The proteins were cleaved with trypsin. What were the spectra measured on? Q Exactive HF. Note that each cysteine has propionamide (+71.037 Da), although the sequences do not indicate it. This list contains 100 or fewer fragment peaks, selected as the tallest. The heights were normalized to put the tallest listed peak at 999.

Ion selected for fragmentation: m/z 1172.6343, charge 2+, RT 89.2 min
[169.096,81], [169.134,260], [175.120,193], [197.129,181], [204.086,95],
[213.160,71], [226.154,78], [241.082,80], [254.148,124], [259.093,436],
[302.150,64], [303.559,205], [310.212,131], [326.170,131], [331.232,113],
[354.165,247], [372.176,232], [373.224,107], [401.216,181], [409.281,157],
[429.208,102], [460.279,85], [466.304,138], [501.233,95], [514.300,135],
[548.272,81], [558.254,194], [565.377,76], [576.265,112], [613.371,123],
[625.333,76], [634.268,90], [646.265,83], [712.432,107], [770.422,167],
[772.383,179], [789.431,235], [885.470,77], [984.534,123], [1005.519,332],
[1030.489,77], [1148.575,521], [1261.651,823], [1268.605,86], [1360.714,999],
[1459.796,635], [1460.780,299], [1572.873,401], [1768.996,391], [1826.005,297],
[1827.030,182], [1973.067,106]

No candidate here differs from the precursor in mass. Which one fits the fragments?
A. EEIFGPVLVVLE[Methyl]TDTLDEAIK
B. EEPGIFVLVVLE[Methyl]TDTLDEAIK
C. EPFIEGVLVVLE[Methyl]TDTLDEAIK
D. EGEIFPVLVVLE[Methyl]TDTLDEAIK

Option A. Number of matched b and y ions: 18 for A, 13 for B, 12 for C and 14 for D.

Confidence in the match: 90%
Fragment assignments: 169.134 = internal-PV-CO, 197.129 = internal-PV, 213.160 = internal-VL, 241.082 = b2-H2O, 254.148 = internal-GPV, 259.093 = b2, 302.150 = internal-FGP, 310.212 = internal-PVL, 331.232 = y3, 354.165 = b3-H2O, 372.176 = b3, 401.216 = internal-FGPV, 409.281 = internal-PVLV, 460.279 = y4, 501.233 = b4-H2O, 548.272 = a5, 558.254 = b5-H2O, 576.265 = b5, 772.383 = b7, 789.431 = y7, 885.470 = b8, 984.534 = b9, 1005.519 = y9, 1148.575 = y10, 1261.651 = y11, 1360.714 = y12, 1459.796 = y13, 1572.873 = y14, 1768.996 = y16, 1826.005 = y17, 1973.067 = y18